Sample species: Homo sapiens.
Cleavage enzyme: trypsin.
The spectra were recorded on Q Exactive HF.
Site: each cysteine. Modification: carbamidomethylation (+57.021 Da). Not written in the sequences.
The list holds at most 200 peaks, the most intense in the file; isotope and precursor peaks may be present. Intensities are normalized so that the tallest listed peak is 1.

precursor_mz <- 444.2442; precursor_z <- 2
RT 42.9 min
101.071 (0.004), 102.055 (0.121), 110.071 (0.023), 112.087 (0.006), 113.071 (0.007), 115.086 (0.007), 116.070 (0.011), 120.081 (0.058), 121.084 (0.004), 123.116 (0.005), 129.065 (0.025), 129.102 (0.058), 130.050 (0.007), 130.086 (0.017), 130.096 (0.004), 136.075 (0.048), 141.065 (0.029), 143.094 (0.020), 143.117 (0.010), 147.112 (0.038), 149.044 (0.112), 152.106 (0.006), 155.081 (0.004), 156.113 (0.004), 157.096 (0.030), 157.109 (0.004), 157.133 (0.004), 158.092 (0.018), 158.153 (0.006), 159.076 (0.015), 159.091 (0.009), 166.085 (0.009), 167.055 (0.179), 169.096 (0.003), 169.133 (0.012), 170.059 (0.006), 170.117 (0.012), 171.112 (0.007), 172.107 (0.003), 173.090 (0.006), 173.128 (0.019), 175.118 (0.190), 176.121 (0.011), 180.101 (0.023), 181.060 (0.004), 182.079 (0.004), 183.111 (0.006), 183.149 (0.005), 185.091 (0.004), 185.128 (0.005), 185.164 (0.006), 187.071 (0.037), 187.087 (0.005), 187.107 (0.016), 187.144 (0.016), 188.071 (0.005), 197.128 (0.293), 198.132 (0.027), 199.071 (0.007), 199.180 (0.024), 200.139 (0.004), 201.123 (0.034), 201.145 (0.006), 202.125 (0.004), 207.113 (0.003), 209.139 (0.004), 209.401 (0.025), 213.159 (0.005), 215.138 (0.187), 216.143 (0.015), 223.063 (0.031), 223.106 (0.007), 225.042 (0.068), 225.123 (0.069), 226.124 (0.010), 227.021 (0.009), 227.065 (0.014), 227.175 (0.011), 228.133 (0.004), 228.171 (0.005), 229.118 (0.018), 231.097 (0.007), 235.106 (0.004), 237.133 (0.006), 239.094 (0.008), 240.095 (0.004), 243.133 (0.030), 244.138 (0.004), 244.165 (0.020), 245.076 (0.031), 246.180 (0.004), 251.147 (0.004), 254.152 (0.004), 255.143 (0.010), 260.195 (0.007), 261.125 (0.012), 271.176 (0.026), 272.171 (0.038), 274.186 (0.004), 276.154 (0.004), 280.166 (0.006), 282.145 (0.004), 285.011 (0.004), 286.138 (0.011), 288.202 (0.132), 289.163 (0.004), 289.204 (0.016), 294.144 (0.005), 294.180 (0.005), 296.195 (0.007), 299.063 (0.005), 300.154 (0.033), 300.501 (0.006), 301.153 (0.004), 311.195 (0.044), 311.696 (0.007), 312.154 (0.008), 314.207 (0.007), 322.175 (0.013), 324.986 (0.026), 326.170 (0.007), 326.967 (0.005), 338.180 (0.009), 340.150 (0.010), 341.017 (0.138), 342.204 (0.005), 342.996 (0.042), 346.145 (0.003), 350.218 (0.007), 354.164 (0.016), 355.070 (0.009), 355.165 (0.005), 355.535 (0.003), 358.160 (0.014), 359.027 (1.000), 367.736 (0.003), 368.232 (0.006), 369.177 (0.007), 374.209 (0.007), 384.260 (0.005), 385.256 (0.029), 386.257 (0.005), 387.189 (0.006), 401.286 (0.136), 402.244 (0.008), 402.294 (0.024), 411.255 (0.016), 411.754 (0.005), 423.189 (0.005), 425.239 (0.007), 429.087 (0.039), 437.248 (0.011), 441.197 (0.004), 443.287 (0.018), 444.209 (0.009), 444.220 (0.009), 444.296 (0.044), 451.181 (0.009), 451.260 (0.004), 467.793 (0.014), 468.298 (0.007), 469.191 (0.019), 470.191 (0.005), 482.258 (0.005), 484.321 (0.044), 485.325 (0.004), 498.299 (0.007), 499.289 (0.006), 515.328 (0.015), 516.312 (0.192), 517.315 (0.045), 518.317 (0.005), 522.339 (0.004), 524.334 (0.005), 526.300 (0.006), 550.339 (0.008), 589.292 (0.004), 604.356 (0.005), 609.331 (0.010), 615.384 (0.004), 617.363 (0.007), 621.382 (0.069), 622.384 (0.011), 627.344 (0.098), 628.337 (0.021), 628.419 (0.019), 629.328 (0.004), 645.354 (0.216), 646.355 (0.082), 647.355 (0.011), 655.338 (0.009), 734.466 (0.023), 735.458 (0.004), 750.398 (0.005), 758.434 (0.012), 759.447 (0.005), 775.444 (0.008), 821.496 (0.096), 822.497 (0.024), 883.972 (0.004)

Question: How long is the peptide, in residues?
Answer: 7 residues.

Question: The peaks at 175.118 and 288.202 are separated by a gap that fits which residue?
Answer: Measured gap 113.084 versus residue mass 113.084: a match to leucine or isoleucine (L/I).

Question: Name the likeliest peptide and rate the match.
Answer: ELEDLLR (very strong, 99%)

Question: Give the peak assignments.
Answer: 102.06 a1, 112.09 R-NH3 immonium, 157.11 y1-H2O, 158.09 y1-NH3, 175.12 y1, 176.12 y1 13C, 215.14 a2, 216.14 a2 13C, 225.12 b2-H2O, 226.12 b2-H2O 13C, 243.13 b2, 244.14 b2 13C, 271.18 y2-NH3, 288.20 y2, 289.20 y2 13C, 340.15 internal LED-H2O, 342.20 internal DLL, 354.16 b3-H2O, 355.17 b3-H2O 13C, 358.16 internal LED, 384.26 y3-NH3, 401.29 y3, 469.19 b4-H2O, 470.19 b4-H2O 13C, 498.30 y4-H2O, 499.29 y4-NH3, 516.31 y4, 517.32 y4 13C, 518.32 y4 13C2, 627.34 y5-H2O, 645.35 y5, 646.36 y5 13C, 647.36 y5 13C2, 758.43 y6

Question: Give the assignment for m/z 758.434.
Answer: m/z 758.434, ion y6, the last 6 residues (LEDLLR), charge 1+.